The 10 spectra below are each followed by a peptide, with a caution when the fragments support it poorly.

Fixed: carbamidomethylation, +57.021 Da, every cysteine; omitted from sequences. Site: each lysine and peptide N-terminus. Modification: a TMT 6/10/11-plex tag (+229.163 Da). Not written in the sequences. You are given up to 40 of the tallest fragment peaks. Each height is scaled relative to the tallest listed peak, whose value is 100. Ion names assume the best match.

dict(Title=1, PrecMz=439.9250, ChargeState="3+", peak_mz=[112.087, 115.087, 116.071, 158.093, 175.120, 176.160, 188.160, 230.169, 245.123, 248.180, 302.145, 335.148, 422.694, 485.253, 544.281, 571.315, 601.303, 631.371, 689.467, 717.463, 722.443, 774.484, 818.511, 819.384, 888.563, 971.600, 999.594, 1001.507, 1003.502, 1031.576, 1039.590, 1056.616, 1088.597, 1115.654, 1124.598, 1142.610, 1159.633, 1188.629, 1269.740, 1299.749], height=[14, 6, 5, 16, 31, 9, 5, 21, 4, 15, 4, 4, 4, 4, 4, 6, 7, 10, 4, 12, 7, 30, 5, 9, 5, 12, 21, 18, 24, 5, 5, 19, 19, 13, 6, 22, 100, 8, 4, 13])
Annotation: -
Matches: unknown

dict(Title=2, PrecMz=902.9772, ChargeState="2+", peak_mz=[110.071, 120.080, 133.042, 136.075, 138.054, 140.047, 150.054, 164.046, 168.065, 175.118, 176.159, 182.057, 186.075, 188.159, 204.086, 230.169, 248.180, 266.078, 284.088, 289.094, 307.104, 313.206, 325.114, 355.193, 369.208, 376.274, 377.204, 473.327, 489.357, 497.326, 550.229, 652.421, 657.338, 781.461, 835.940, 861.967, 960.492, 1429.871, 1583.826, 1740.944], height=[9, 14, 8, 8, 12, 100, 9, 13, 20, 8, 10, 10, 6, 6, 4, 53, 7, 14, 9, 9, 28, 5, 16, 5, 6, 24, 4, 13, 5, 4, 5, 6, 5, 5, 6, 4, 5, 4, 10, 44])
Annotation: cleaved tag (230.169), y1 (376.274), Y immonium (136.075), y3 (652.421), y2 (489.357), y4 (781.461), b7-CH4SO (960.492), b3-CH4SO (497.326), b1 (377.204)
Matches:
#1 M(ox)LAGSTW(diox)EYLK (confidence 0.35)
#2 something else (confidence 0.65)

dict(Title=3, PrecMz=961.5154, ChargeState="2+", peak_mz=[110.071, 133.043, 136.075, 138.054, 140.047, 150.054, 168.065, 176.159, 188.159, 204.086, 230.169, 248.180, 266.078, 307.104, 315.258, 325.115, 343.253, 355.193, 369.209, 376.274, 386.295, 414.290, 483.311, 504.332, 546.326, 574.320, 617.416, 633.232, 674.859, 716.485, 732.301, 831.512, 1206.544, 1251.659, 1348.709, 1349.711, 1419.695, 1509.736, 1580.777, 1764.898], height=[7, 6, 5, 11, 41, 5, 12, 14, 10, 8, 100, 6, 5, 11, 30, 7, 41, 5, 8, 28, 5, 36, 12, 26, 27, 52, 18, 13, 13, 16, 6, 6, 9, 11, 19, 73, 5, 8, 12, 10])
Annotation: cleaved tag (230.169), b3 (574.320), b1 (343.253), b2 (414.290), a1 (315.258), y1 (376.274), a3 (546.326), y2 (504.332), y9 (1348.709), y3 (617.416), y4 (716.485), int(PPCYD) (633.232), y9^2 (674.859), y8 (1251.659), b8 (1206.544), C(cam) immonium (133.043), int(PPCYDV) (732.301), y5 (831.512), Y immonium (136.075), a2 (386.295)
Matches:
#1 IACPPCYDVIQK (confidence 0.99)
Molecular formula: C80[13C]8H142N18[15N]2O23S2 | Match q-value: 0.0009 | Cleavage: one end was not made by the enzyme

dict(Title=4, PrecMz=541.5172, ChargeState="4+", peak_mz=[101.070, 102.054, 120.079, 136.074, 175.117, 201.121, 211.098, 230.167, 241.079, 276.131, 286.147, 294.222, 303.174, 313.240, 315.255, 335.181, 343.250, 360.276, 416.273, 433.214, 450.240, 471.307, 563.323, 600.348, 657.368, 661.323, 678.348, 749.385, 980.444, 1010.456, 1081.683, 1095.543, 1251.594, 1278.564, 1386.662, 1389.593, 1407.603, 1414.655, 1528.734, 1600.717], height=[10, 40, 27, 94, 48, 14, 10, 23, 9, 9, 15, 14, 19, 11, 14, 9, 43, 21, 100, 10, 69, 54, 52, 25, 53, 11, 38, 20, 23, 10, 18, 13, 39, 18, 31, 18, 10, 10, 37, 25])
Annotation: Y immonium (136.074), y3 (450.240), b2 (471.307), b4 (657.368), y4 (563.323), y1 (175.117), b1 (343.250), E immonium (102.054), b10 (1251.594), y5 (678.348), a11 (1386.662), F immonium (120.079), b13 (1600.717), b3 (600.348), cleaved tag (230.167), y6 (749.385), y2 (303.174), y12-H2O (1389.593), y2-NH3 (286.147), a1 (315.255), int(SL) (201.121), y5-NH3 (661.323), Q immonium (101.070), b7 (1010.456), b11 (1414.655), y12 (1407.603), y3-NH3 (433.214), int(FQ) (276.131)
Matches:
#1 IQEGVESLAGYADIFQR, carrying a calcium ion in place of two protons (+37.947 Da) at an undetermined site (confidence 0.90)

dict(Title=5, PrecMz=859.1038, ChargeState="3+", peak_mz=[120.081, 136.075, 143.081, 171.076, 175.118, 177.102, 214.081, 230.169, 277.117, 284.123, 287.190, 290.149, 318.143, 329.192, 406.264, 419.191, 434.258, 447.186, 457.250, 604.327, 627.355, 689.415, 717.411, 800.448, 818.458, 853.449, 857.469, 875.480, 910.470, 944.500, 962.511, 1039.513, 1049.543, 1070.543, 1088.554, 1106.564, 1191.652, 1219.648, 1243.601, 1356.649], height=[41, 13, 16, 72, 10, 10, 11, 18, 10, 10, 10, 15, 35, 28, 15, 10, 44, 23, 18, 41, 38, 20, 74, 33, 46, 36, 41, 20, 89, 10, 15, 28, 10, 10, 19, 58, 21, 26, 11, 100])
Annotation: y13 (1356.649), y9 (910.470), b5 (717.411), int(P(ox)G) (171.076), b10 (1106.564), b6 (818.458), b2 (434.258), b4 (604.327), F immonium (120.081), b7-H2O (857.469), y6 (627.355), y8 (853.449), int(FP(ox)G) (318.143), b6-H2O (800.448), y3 (329.192), y10 (1039.513), b11 (1219.648), int(P(ox)GFE) (447.186), a11 (1191.652), b7 (875.480), a5 (689.415), b10-H2O (1088.554), y4 (457.250), cleaved tag (230.169), int(P(ox)G-CO) (143.081), b8 (962.511), a2 (406.264), y12 (1243.601), b9 (1049.543), b1 (287.190), int(EGP) (284.123), y1 (175.118), int(FE) (277.117), b8-H2O (944.500)
Matches:
#1 GFP(ox)GLTGSSGLP(ox)GFEGPEGIQGPR (confidence 0.75)
#2 something else (confidence 0.25)

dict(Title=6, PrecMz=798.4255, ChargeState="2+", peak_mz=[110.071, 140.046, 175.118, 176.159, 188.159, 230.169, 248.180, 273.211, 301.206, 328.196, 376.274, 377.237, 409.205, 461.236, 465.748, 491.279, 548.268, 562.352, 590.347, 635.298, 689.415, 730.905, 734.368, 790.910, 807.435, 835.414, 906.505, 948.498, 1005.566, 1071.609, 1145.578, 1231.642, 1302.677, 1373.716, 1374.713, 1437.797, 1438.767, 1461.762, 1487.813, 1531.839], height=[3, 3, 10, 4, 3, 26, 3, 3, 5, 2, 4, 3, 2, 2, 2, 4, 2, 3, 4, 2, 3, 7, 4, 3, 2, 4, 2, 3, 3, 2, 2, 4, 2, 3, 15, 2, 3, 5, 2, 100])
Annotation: cleaved tag (230.169), y1 (175.118), b1 (301.206), b6 (835.414), y11-CH4SO (1231.642), b5 (734.368), a1 (273.211), b7 (948.498), b9-CH4SO (1145.578), b4 (635.298), b3 (548.268), y10-CH4SO (1071.609), b2 (461.236)
Matches:
#1 ACSSVTLM(ox)NLVR (confidence 0.90)
Molecular formula: C63[13C]4H119N18[15N]O21S2 | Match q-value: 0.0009 | Cleavage: one end was not made by the enzyme

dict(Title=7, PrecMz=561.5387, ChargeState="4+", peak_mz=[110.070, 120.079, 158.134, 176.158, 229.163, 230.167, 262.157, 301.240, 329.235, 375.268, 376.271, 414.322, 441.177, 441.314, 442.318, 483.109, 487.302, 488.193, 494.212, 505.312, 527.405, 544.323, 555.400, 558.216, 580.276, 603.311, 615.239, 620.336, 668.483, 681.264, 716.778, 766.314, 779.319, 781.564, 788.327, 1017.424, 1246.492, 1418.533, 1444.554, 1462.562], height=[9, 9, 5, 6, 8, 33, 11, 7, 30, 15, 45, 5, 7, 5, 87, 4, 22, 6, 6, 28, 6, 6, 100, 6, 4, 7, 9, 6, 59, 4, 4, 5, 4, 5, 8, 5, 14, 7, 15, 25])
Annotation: b3 (555.400), b2 (442.318), b4 (668.483), y1 (376.271), cleaved tag (230.167), b1 (329.235), y2 (505.312), y11 (1462.562), y2-H2O (487.302), y11-H2O (1444.554), y9 (1246.492), y9-NH3^2 (615.239), y12^2 (788.327), y3-NH3 (603.311), a1 (301.240), a3 (527.405), y3 (620.336), y8-NH3^2 (558.216), a2 (414.322), b5 (781.564), y12-H2O^2 (779.319), y10^2 (681.264)
Matches:
#1 VLILITDNDANSSDEK and a calcium ion in place of two protons (+37.947 Da), position not fixed by the fragments (confidence 0.90)

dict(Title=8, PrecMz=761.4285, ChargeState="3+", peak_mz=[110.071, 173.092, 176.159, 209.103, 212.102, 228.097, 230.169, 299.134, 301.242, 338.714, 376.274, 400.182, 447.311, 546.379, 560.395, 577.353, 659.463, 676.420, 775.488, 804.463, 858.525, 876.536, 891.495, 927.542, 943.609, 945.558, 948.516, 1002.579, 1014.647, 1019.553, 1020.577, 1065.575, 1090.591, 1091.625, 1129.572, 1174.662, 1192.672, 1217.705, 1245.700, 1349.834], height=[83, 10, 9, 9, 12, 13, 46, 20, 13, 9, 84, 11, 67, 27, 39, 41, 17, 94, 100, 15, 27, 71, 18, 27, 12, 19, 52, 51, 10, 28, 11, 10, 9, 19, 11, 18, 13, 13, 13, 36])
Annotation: y1 (376.274), H immonium (110.071), cleaved tag (230.169), y3 (546.379), y4 (659.463), a1 (301.242), y7 (943.609), b9 (1129.572), b9-CH4SO (1065.575), y8 (1014.647)
Matches:
#1 VM(ox)PEVEGAAHANGLLGLK via the M+2 peak (confidence 0.55)
#2 VMP(ox)EVEGAAHANGLLGLK via the M+2 peak (confidence 0.15)
#3 something else (confidence 0.30)
The doubt is over which residue is modified.

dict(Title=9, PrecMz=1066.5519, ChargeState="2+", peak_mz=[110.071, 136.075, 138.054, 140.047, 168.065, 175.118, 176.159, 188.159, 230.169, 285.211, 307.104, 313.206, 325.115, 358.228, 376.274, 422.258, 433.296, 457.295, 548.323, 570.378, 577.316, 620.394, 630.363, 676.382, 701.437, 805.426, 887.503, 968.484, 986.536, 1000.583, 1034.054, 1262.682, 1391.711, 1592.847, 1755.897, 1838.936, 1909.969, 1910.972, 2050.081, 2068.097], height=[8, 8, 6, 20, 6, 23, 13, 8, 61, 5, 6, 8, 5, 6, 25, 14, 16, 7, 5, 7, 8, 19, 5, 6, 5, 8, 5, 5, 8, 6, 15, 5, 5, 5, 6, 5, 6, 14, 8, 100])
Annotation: cleaved tag (230.169), y1 (175.118), parent-CH4SO^2 (1034.054), b5-CH4SO (805.426), b3-CH4SO (577.316), y10 (986.536), Y immonium (136.075), b4-CH4SO (676.382), y12 (1262.682), y13 (1391.711)
Matches:
#1 M(ox)YTVEYLGNVTNGGLVR via the M+1 peak (confidence 0.75)
#2 something else (confidence 0.25)

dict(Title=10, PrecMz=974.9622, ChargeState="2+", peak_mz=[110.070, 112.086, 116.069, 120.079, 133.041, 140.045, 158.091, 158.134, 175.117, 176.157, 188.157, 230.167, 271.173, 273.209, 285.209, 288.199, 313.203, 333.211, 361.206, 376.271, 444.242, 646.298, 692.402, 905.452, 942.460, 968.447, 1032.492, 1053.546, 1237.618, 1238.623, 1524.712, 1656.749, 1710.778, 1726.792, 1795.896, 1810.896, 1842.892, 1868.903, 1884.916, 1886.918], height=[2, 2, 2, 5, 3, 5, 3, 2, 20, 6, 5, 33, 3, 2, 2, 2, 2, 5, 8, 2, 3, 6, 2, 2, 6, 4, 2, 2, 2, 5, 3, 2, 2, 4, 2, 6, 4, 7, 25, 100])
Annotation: cleaved tag (230.167), y1 (175.117), b1 (361.206), b4-CH4SO (646.298), y11 M+1 (1238.623), F immonium (120.079), a1 (333.211), y1-NH3 (158.091), y2-NH3 (271.173), b2-CH4SO (444.242), C(cam) immonium (133.041), y11 (1237.618), y6 (692.402), y2 (288.199), R-NH3 immonium (112.086)
Matches:
#1 MM(ox)SDNATVCGFSILR via the M+2 peak (confidence 0.55)
#2 MM(ox)SDN(deam)ATVCGFSILR via the M+1 peak (confidence 0.25)
#3 something else (confidence 0.20)
The 1 Da shift has two readings: isotope or deamidation.

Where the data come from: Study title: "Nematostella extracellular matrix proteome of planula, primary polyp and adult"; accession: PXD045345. The specimen is from Nematostella vectensis. Proteolysis was carried out with trypsin. The instrument in this experiment was Q Exactive.